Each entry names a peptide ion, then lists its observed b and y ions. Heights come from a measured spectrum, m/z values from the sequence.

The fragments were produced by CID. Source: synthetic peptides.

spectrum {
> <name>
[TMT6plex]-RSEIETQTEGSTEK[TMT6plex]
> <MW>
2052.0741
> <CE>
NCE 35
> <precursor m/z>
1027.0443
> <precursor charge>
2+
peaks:
376.276 , 0.344 y1
386.271 , 0.097 b1
473.303 , 0.075 b2
490.759 , 0.011 y7++
505.318 , 0.118 y2
537.293 , 0.043 b7++
554.788 , 0.021 y8++
587.817 , 0.011 b8++
602.346 , 0.226 b3
605.312 , 0.032 y9++
606.366 , 0.129 y3
652.338 , 0.065 b9++
669.833 , 0.021 y10++
680.849 , 0.011 b10++
693.398 , 0.086 y4
715.430 , 0.129 b4
724.365 , 0.021 b11++
726.375 , 0.021 y11++
750.419 , 1.000 y5
774.889 , 0.011 b12++
834.412 , 0.161 y13++
839.410 , 0.183 b13++
844.473 , 0.796 b5
879.462 , 0.183 y6
945.520 , 0.140 b6
980.510 , 0.495 y7
1073.579 , 0.151 b7
1108.568 , 0.054 y8
1174.627 , 0.086 b8
1209.616 , 0.591 y9
1303.669 , 0.645 b9
1338.659 , 0.118 y10
1360.691 , 0.054 b10
1447.723 , 0.054 b11
1451.743 , 0.247 y11
1548.770 , 0.043 b12
1580.785 , 0.054 y12
1667.817 , 0.151 y13
1677.813 , 0.355 b13
}

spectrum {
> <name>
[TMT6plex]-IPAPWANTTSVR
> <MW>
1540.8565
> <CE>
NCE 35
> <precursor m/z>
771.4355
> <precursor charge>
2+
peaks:
343.254 , 0.310 b1
440.307 , 0.010 b2
511.344 , 0.050 b3
516.267 , 0.080 y9++
600.312 , 0.020 y11++
677.358 , 0.020 y6
748.395 , 0.040 y7
794.476 , 0.010 b5
1031.527 , 0.110 y9
1102.564 , 0.020 y10
1181.652 , 0.020 b9
1199.617 , 1.000 y11
}

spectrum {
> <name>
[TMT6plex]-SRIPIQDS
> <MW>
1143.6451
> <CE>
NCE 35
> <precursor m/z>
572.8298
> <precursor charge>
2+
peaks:
349.135 , 0.010 y3
398.766 , 0.030 b5++
462.795 , 0.170 b6++
473.303 , 0.050 b2
520.309 , 1.000 b7++
586.387 , 0.020 b3
672.356 , 0.020 y6
796.524 , 0.030 b5
924.583 , 0.010 b6
}

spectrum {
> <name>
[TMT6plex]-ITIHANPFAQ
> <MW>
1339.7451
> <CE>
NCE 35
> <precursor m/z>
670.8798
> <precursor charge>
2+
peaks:
218.114 , 0.020 y2
343.254 , 0.020 b1
365.182 , 0.020 y3
383.245 , 0.030 b5++
440.266 , 0.340 b6++
444.302 , 0.030 b2
462.235 , 0.290 y4
488.793 , 0.190 b7++
499.756 , 0.030 y9++
557.386 , 0.090 b3
562.327 , 0.610 b8++
576.278 , 0.060 y5
597.845 , 1.000 b9++
647.315 , 0.040 y6
694.445 , 0.100 b4
765.482 , 0.130 b5
784.374 , 0.040 y7
879.525 , 0.490 b6
998.505 , 0.010 y9
1123.646 , 0.010 b8
1194.683 , 0.020 b9
}

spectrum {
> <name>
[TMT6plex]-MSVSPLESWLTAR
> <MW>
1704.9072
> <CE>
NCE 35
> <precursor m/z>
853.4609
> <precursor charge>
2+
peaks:
246.156 , 0.010 y2
347.204 , 0.030 y3
361.211 , 0.360 b1
431.725 , 0.010 y7++
448.243 , 0.580 b2
460.288 , 0.050 y4
488.267 , 0.020 y8++
536.793 , 0.010 y9++
547.311 , 0.520 b3
629.843 , 0.020 y11++
634.343 , 0.750 b4
646.367 , 0.080 y5
673.359 , 0.010 y12++
731.396 , 0.040 b5
733.399 , 0.720 y6
862.442 , 0.080 y7
973.523 , 0.590 b7
975.526 , 0.080 y8
1060.555 , 0.300 b8
1072.579 , 0.970 y9
1159.611 , 1.000 y10
1246.634 , 0.120 b9
1258.679 , 0.270 y11
1345.711 , 0.650 y12
1359.718 , 0.140 b10
1460.766 , 0.050 b11
1531.803 , 0.090 b12
}

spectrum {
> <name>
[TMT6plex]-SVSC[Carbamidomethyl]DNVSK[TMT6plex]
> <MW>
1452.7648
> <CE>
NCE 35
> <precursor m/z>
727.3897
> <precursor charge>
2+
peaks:
317.202 , 0.170 b1
376.276 , 0.320 y1
396.227 , 0.010 y5++
416.271 , 0.120 b2
463.308 , 0.390 y2
476.242 , 0.040 y6++
503.303 , 0.100 b3
562.376 , 0.220 y3
569.292 , 0.020 y8++
663.333 , 0.300 b4
676.419 , 1.000 y4
778.360 , 0.860 b5
791.446 , 0.190 y5
892.403 , 0.170 b6
951.477 , 0.090 y6
991.472 , 0.220 b7
1038.509 , 0.280 y7
1078.504 , 0.110 b8
1137.577 , 0.150 y8
}

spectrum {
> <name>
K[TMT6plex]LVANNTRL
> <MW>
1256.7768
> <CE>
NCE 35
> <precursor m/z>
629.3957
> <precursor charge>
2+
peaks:
471.349 , 0.400 b2
485.798 , 0.200 b7++
563.848 , 1.000 b8++
570.418 , 0.800 b3
617.337 , 0.100 y5
641.455 , 0.400 b4
688.374 , 0.200 y6
755.498 , 0.400 b5
787.442 , 0.300 y7
869.541 , 0.300 b6
970.588 , 0.200 b7
}

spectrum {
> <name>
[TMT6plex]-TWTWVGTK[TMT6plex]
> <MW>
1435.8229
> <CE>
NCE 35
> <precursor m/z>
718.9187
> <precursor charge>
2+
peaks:
331.218 , 0.270 b1
376.276 , 0.350 y1
477.323 , 0.130 y2
517.297 , 0.280 b2
534.345 , 1.000 y3
618.345 , 0.440 b3
633.413 , 0.530 y4
804.424 , 0.410 b4
819.493 , 0.490 y5
903.493 , 0.570 b5
920.540 , 0.470 y6
960.514 , 0.120 b6
1061.562 , 0.180 b7
1106.620 , 0.420 y7
}

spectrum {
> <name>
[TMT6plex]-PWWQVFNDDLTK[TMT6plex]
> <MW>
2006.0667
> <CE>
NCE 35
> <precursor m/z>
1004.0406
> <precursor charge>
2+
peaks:
376.276 , 0.250 y1
477.323 , 0.210 y2
513.302 , 0.410 b2
590.407 , 1.000 y3
654.854 , 0.010 y9++
699.382 , 0.490 b3
705.434 , 0.830 y4
820.461 , 0.190 y5
827.440 , 0.840 b4
840.933 , 0.010 y11++
926.509 , 0.860 b5
934.504 , 0.360 y6
1073.577 , 0.330 b6
1081.573 , 0.800 y7
1180.641 , 0.540 y8
1187.620 , 0.150 b7
1302.647 , 0.650 b8
1308.700 , 0.290 y9
1417.674 , 0.830 b9
1494.779 , 0.330 y10
1530.758 , 0.130 b10
1631.806 , 0.080 b11
1680.858 , 0.090 y11
}

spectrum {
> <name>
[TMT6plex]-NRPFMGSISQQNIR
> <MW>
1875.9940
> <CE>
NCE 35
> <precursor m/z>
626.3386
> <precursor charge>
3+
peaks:
201.627 , 0.012 y3++
250.661 , 0.118 b2++
288.203 , 0.035 y2
299.187 , 0.012 b3++
344.213 , 0.129 b1
372.721 , 0.059 b4++
402.246 , 0.106 y3
429.743 , 0.035 y7++
438.242 , 0.071 b5++
466.752 , 0.129 b6++
473.259 , 0.059 y8++
500.314 , 0.141 b2
501.770 , 0.129 y9++
510.268 , 0.353 b7++
530.305 , 0.224 y4
566.810 , 0.271 b8++
567.290 , 0.177 y10++
597.367 , 0.212 b3
610.326 , 0.424 b9++
640.824 , 0.047 y11++
658.363 , 0.153 y5
674.356 , 0.306 b10++
689.351 , 0.059 y12++
738.385 , 0.400 b11++
744.435 , 0.035 b4
745.395 , 0.624 y6
767.401 , 0.059 y13++
795.406 , 1.000 b12++
851.948 , 0.341 b13++
858.479 , 0.329 y7
875.476 , 0.106 b5
932.497 , 0.012 b6
945.511 , 0.047 y8
1002.533 , 0.259 y9
1019.529 , 0.047 b7
1132.614 , 0.024 b8
1133.573 , 0.059 y10
1219.646 , 0.024 b9
1377.694 , 0.071 y12
}

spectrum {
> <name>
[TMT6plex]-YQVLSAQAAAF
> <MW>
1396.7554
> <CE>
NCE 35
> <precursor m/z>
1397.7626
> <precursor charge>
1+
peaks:
393.234 , 0.010 b1
521.292 , 0.200 b2
620.361 , 0.250 b3
733.445 , 0.360 b4
820.477 , 0.300 b5
891.514 , 0.260 b6
1019.572 , 0.700 b7
1090.609 , 0.770 b8
1161.646 , 1.000 b9
1232.684 , 0.910 b10
}

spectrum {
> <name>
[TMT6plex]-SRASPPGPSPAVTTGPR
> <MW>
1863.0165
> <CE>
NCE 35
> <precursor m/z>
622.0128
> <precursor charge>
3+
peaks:
237.155 , 0.059 b2++
272.172 , 0.177 y2
316.190 , 0.118 b4++
317.202 , 0.118 b1
329.193 , 0.118 y3
364.716 , 0.059 b5++
399.727 , 0.294 y8++
413.243 , 0.353 b6++
430.241 , 0.177 y4
441.753 , 0.294 b7++
443.243 , 0.118 y9++
473.303 , 0.118 b2
490.280 , 0.177 b8++
491.769 , 0.177 y10++
520.280 , 0.529 y11++
531.289 , 0.353 y5
533.796 , 1.000 b9++
544.340 , 0.235 b3
568.807 , 1.000 y12++
582.322 , 0.353 b10++
617.841 , 0.059 b11++
630.357 , 0.235 y6
631.372 , 0.177 b4
660.849 , 0.118 y14++
667.375 , 0.294 b12++
696.367 , 0.235 y15++
701.394 , 0.235 y7
717.899 , 0.471 b13++
728.425 , 0.177 b5
768.423 , 0.235 b14++
774.418 , 0.118 y16++
796.933 , 0.177 b15++
798.447 , 0.765 y8
825.478 , 0.059 b6
845.460 , 0.471 b16++
882.500 , 0.235 b7
885.479 , 0.235 y9
982.532 , 0.118 y10
1039.553 , 0.177 y11
1066.584 , 0.118 b9
1136.606 , 0.177 y12
1233.659 , 0.059 y13
}

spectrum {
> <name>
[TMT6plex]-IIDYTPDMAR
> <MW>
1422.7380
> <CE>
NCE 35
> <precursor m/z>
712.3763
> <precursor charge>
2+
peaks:
246.156 , 0.010 y2
343.254 , 0.230 b1
377.197 , 0.470 y3
456.338 , 0.120 b2
492.223 , 0.010 y4
571.365 , 1.000 b3
589.276 , 0.060 y5
690.324 , 0.240 y6
734.429 , 0.090 b4
835.476 , 0.320 b5
853.387 , 1.000 y7
932.529 , 0.010 b6
968.414 , 0.170 y8
1047.556 , 0.550 b7
1081.498 , 0.300 y9
1178.596 , 0.040 b8
1249.634 , 0.100 b9
}

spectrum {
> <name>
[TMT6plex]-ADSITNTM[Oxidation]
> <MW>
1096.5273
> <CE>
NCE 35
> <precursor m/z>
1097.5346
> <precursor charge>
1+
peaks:
416.234 , 0.500 b2
482.192 , 0.010 y4
503.266 , 0.260 b3
616.350 , 0.560 b4
682.308 , 0.020 y6
717.398 , 0.390 b5
797.335 , 0.020 y7
831.441 , 0.660 b6
932.489 , 1.000 b7
}